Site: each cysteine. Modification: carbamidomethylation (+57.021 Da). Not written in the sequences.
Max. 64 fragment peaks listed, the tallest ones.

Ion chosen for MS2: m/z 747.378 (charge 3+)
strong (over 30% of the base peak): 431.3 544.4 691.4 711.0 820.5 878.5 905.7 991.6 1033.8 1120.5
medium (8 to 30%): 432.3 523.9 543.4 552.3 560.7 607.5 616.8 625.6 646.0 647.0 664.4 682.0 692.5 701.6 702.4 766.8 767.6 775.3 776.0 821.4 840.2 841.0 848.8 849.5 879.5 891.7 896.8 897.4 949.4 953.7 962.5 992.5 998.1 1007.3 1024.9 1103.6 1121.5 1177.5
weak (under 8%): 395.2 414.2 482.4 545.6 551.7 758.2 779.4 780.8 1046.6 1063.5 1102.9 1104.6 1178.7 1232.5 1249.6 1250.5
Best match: TEGFKQEGIIPQWIMGYSR
Certainty: 0.90
PTMs: none | Elemental formula: C102H154N26O29S | Monoisotopic mass: 2239.1096 Da | Explained intensity: 31% | Bond coverage: 6 of 18 | From protein: Competence protein CoiA (coiA, O31604) | Order not fixed by the main ion series: T1-Q6, G8-I10, P11-W13, I14-M15, G16-S18
Annotation:
| m/z | ion |
|---|---|
| 482.4 | y4 |
| 543.4 | b10-H2O++ |
| 552.3 | b10++ |
| 691.4 | b6 |
| 692.5 | b6 iso1 |
| 711.0 | y12++ |
| 758.2 | b13++ |
| 820.5 | b7 |
| 821.4 | b7 iso1 |
| 849.5 | a8 |
| 1033.8 | b18++ |
| 1103.6 | b10 |
| 1104.6 | b10 iso1 |

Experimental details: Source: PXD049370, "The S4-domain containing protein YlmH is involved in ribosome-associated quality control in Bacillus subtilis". Sample from Bacillus subtilis subsp. subtilis str. 168. Sample conditions: strain: 168; material: cells; medium: LB; extract: anti-FLAG affinity pull-down, in-gel tryptic digest. The digestion used trypsin. The instrument in this experiment was Q Exactive Plus. MS2 resolution: low (0.5 m/z tolerance).